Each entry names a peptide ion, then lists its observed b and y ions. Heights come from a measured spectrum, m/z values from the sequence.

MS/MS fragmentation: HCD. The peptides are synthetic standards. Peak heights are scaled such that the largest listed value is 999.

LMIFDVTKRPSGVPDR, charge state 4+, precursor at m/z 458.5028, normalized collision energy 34
175.1190;270 <y1>
194.1030;20 <y3++>
245.1318;140 <b2>
290.1459;10 <y2>
387.1987;70 <y3>
404.5667;30 <y11+++>
442.2408;40 <y8++>
442.9090;40 <y12+++>
486.2671;10 <y4>
491.9318;150 <y13+++>
506.2883;90 <y9++>
529.6265;60 <y14+++>
543.2885;20 <y5>
556.8122;310 <y10++>
573.3066;30 <y15+++>
606.3464;450 <y11++>
663.8599;769 <y12++>
727.3734;110 <y7>
737.3940;999 <y13++>
793.9361;90 <y14++>

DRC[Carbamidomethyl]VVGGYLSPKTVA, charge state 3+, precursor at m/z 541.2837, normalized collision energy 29
189.1234;60 <y2>
216.5866;10 <b3++>
258.1630;150 <y5++>
266.1208;30 <b4++>
272.1353;20 <b2>
301.6790;40 <y6++>
315.6550;20 <b5++>
344.1658;20 <b6++>
358.2211;40 <y7++>
372.6765;90 <b7++>
418.2660;160 <y4>
432.1660;60 <b3>
454.2082;140 <b8++>
510.7502;40 <b9++>
515.3188;999 <y5>
531.2344;410 <b4>
554.2662;100 <b10++>
602.3508;949 <y6>
630.3028;350 <b5>
666.8401;20 <b12++>
687.3243;170 <b6>
715.4349;310 <y7>
717.3639;629 <b13++>
744.3458;859 <b7>
766.8981;160 <b14++>
878.4982;40 <y8>
907.4091;999 <b8>
935.5197;20 <y9>
992.5411;140 <y10>
1020.4931;160 <b9>
1107.5251;160 <b10>

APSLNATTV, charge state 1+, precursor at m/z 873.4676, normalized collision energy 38
118.0863;20 <y1>
169.0972;579 <b2>
219.1339;130 <y2>
256.1292;999 <b3>
320.1816;40 <y3>
369.2133;160 <b4>
483.2562;699 <b5>
554.2933;220 <b6>
655.3409;30 <b7>

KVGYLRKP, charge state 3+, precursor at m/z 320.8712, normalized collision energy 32
116.0706;579 <y1>
228.1707;30 <b2>
244.1656;80 <y2>
257.1790;50 <y4++>
338.7107;190 <y5++>
359.2239;30 <b6++>
367.2214;420 <y6++>
400.2667;260 <y3>
416.7556;160 <y7++>
513.3508;599 <y4>
676.4141;240 <y5>
717.4406;200 <b6>
733.4355;999 <y6>